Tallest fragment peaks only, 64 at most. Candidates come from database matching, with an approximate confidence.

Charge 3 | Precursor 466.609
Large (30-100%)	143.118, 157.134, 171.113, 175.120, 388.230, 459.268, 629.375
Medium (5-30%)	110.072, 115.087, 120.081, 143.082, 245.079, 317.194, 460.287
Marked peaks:
175.120 y1
317.194 y3
388.230 y4
459.268 y5
629.375 y7
171.113 b2
143.118 a2
115.087 int(AA-CO)
143.082 int(AA)
Top candidate: GIISPTTVGIAAAAR
Confidence: probable, 90%
Lower-ranked matches: none in contention
Elemental formula: C61H108N18O19
Calculated mass: 1396.8038 Da
Cleavages seen: 6 of 14
Precursor neutral mass: 1396.805 Da

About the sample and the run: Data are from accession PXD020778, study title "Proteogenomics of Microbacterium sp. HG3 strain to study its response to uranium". The sample was obtained from Microbacterium sp. Sample details: strain: HG3. Protein cleavage by trypsin. Measured on Q Exactive HF.